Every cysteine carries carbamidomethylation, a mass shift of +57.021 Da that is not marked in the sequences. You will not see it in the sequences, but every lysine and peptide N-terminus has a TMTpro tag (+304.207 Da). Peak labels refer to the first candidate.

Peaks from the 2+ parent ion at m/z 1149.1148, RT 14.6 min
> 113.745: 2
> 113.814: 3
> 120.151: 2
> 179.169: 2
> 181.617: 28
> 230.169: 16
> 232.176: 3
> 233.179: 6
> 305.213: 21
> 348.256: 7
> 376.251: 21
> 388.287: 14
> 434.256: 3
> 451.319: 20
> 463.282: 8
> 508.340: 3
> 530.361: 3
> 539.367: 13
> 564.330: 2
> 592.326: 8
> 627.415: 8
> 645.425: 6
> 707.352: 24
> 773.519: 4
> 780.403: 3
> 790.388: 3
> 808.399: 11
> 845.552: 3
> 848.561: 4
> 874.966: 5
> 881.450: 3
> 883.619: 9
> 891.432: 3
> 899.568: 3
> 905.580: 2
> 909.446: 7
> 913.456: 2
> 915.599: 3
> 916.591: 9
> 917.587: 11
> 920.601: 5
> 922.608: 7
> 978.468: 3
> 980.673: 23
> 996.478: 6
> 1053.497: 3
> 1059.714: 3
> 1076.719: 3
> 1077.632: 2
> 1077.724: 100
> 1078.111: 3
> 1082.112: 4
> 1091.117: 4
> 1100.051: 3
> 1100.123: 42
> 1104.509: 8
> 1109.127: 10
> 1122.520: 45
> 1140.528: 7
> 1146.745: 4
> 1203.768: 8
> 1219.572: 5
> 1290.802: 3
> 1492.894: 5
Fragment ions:
mz,ion
451.319,y1 +K
883.619,y2 +K
980.673,y3 +P
1077.724,y4 +P
376.251,b1 +A
463.282,b2 +S
592.326,b3 +E
707.352,b4 +D
808.399,b5 +T
909.446,b6 +T
996.478,b7 +S
1053.497,b8 +G
1059.714,y4-H2O
1146.745,y5-H3PO4
1203.768,y6-H3PO4
1290.802,y7-H3PO4
1492.894,y9-H3PO4
790.388,b5-H2O
891.432,b6-H2O
978.468,b7-H2O
1122.520,b9-H3PO4
1219.572,b10-H3PO4
874.966,b12-H3PO4(2+)
348.256,a1
564.330,a3
780.403,a5
881.450,a6
1100.123,prec-H3PO4(2+)
530.361,internal-PK
627.415,internal-PPK
305.213,intact tag
Candidates, best first:
#1 ASEDTTSGS[Phospho]PPKK (confidence 99%)
Mass error: +0.7 ppm; Share of listed intensity explained: 68%; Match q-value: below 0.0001; Species: Homo sapiens

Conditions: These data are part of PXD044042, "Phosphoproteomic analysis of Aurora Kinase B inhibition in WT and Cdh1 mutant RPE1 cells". Taxon: Homo sapiens. Sample conditions: strain: RPE1; material: cells; tmt mix: wild type and Cdh1 mutant, barasertib and untreated. Peptides were produced with trypsin as the protease. These are HCD spectra acquired on Orbitrap Eclipse.